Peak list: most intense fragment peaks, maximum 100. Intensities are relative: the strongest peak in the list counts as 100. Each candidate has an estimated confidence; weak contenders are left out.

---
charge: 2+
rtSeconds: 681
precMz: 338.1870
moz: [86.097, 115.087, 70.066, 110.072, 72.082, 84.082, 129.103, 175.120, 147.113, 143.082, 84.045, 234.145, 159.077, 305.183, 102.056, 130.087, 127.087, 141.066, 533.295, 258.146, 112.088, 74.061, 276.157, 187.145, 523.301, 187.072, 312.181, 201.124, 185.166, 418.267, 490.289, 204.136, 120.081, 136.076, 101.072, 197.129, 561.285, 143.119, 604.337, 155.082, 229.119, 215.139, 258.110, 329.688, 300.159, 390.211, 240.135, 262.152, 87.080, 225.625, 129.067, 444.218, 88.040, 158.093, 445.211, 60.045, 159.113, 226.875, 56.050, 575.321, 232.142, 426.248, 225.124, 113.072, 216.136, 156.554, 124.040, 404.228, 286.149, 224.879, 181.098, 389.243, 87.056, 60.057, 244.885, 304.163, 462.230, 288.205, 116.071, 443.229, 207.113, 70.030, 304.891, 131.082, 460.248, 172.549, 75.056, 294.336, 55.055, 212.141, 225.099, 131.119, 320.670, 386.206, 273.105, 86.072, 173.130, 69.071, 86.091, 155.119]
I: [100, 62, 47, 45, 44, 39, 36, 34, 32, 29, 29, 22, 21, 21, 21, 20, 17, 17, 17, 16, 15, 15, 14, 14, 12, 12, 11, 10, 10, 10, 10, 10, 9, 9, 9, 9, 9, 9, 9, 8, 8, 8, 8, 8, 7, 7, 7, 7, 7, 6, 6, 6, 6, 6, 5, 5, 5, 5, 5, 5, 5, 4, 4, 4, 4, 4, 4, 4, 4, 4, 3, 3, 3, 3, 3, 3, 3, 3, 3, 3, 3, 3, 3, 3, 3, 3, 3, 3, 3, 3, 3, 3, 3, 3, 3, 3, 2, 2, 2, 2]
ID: AADIASK
Reliability: confident
Elemental formula: C28H50N8O11
Calculated monoisotopic mass: 674.3599 Da
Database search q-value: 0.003
From protein: Probable bifunctional dTTP/UTP pyrophosphatase/methyltransferase protein (ASMTL, O95671)
Protein's organism: Homo sapiens
Order not fixed by the main ion series: none
Peak labels: 60.05 [Imm-S]; 84.08 [Imm-K-NH3]; 86.10 [Imm-L/I]; 88.04 [Imm-D]; 115.09 [a2]; 129.10 [y1-H2O]; 130.09 [y1-NH3]; 143.08 [b2]; 147.11 [y1]; 201.12 [y4-NH3²⁺]; 216.14 [y2-H2O]; 234.15 [y2]; 258.11 [b3]; 258.15 [y5-H2O²⁺]; 300.16 [int. ADI]; 305.18 [y3]; 418.27 [y4]; 533.30 [y5]; 604.34 [y6]

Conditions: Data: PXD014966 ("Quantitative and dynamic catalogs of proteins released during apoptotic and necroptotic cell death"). In terms of species, the sample is from Homo sapiens. Experimental condition: time: 7 h; method: label-free. Peptides were produced with trypsin as the protease. The fragments were produced by HCD.